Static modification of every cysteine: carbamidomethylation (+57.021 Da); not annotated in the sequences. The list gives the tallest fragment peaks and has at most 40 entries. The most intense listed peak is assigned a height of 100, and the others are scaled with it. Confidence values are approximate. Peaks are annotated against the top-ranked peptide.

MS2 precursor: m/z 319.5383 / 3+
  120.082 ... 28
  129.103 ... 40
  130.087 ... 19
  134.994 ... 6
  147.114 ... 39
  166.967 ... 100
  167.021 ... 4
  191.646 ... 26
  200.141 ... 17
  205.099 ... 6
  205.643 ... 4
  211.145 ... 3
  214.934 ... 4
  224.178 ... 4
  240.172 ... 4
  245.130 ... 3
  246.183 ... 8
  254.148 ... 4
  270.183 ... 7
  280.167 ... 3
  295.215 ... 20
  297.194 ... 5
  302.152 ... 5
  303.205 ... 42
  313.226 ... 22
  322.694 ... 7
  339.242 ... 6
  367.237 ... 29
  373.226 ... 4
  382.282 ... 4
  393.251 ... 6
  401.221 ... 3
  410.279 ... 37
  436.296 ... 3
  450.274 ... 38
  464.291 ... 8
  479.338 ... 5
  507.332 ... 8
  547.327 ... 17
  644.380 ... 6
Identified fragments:
147.114	y1 +K
246.183	y2 +V
303.205	y3 +G
450.274	y4 +F
547.327	y5 +P
644.380	y6 +P
322.694	y6(2+)
200.141	b2 +AK
313.226	b3 +L
410.279	b4 +P
205.643	b4(2+)
507.332	b5 +P
129.103	y1-H2O
130.087	y1-NH3
295.215	b3-H2O
393.251	b4-NH3
382.282	a4
479.338	a5
205.099	internal FG
211.145	internal LP
245.130	internal PF
302.152	internal PFG
339.242	internal KLP
401.221	internal PFGV
436.296	internal KLPP
120.082	immonium F
Putative IDs:
1) AKLPPFGVK (confidence 0.99)
Elemental formula: C47H77N11O10; Mass error: +7.9 ppm; Taxon: Homo sapiens

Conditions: Taxon: Homo sapiens. Digest: trypsin. For these spectra the fragmentation method was HCD.